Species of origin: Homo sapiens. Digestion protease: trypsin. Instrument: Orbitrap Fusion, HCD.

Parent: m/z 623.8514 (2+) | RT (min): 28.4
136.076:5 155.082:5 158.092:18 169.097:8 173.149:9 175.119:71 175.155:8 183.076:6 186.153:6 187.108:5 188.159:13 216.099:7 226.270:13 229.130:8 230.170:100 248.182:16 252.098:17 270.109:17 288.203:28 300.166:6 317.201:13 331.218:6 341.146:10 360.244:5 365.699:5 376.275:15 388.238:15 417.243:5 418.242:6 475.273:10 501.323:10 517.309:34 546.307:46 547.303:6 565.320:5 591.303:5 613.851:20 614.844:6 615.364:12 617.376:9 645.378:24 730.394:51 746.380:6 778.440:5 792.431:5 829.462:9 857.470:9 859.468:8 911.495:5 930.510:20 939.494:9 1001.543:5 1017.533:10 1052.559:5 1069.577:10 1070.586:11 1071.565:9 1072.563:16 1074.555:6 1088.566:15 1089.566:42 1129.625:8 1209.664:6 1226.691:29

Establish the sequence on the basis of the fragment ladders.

The neutral mass of the precursor (m/z 623.8514, 2+) is 1245.688 Da.

The y series goes from the C-terminus, and its starting value is water plus a proton (19.018):
y1 175.119: +156.101 = R
y 418.242: +243.123 = a gap (could be R + S, in either order)
y 517.309: +99.067 = V
y 746.380: +229.071 = a gap (could be D + N, in either order)
y 859.468: +113.088 = L/I
MH+ minus the last y ion: 387.23 = a gap (could be A + S, or G + T, after taking off the terminal +229.16, in either order)

b series, reading in from the N-terminus, initial value a proton (1.007):
b1 317.201: +316.194 = S with the terminal +229.16
b2 388.238: +71.037 = A
b3 501.323: +113.085 = L/I
b4 615.364: +114.041 = N
b5 730.394: +115.030 = D
b6 829.462: +99.068 = V
b7 930.510: +101.048 = T
b8 1001.543: +71.033 = A
Last b ion to MH+ minus water: 227.14 = a gap (could be A + R, or L/I + N, or Q + V, in either order)

Joining the ladders at b 1001.543 and y 175.119: 71.04 = A

The peptide (tmt)-SALNDVTAAR is the match, with a theoretical mass of 1245.688 Da. Telling L from I takes more than these masses.

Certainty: 0.99
Peak annotations: 230.170 (whole tag), 175.119 (y1), 730.394 (b5), 517.309 (y5), 930.510 (b7), 158.092 (y1-NH3), 388.238 (b2), 317.201 (b1), 615.364 (b4), 501.323 (b3), 829.462 (b6), 229.130 (y2-NH3), 859.468 (y8), 418.242 (y4), 746.380 (y7), 300.166 (y3-NH3), 614.844 (precursor-H2O(2+)), 360.244 (a2), 1001.543 (b8)